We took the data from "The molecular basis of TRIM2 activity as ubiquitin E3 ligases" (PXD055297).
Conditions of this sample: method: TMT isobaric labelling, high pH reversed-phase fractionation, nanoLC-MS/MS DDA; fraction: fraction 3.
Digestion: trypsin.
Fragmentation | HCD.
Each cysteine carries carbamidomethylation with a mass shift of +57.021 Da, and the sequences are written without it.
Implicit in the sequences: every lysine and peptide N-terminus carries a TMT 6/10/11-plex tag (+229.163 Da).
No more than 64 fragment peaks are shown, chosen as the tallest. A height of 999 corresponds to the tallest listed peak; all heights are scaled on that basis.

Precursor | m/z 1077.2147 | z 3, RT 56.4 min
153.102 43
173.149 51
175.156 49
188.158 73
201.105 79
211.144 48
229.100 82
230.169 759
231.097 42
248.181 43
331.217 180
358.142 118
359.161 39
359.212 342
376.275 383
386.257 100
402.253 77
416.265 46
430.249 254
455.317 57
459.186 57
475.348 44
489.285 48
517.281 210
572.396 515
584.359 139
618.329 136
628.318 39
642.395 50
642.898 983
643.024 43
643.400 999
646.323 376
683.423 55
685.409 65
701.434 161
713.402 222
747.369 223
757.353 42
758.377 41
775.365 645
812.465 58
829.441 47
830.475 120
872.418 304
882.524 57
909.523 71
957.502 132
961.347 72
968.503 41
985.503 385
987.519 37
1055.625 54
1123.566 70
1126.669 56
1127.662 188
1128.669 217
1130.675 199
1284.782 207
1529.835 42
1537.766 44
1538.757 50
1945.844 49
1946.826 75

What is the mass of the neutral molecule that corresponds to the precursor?
Mass (neutral) 3228.622 Da, computed as (m/z − 1.00728) × 3.

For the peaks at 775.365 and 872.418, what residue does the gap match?
It works out to 97.053, which fits proline (P) (residue mass 97.053).

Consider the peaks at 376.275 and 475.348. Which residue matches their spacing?
Delta = 99.073; match: valine (V) (residue mass 99.068).

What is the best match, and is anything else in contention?
1. EASEEPLPMETEEEDPKEEPVK (very high, 99%)

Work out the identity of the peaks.
* 201.11 = int(PM-CO)
* 211.14 = int(PL)
* 229.10 = int(PM)
* 230.17 = cleaved tag
* 231.10 = int(ET)
* 331.22 = a1
* 358.14 = int(PME)
* 359.21 = b1
* 376.28 = y1
* 402.25 = a2
* 430.25 = b2
* 455.32 = int(PK)
* 459.19 = int(PMET)
* 475.35 = y2
* 489.29 = a3
* 517.28 = b3
* 572.40 = y3
* 584.36 = int(PKE)
* 618.33 = a4
* 628.32 = b4-H2O
* 642.90 = y7++
* 643.40 = y7++ iso1
* 646.32 = b4
* 683.42 = y4-H2O
* 701.43 = y4
* 713.40 = int(PKEE)
* 747.37 = a5
* 757.35 = b5-H2O
* 775.37 = b5
* 812.47 = y5-H2O
* 830.48 = y5
* 872.42 = b6
* 909.52 = int(PKEEPV)
* 957.50 = a7
* 985.50 = b7
* 1284.78 = y7
* 1945.84 = b15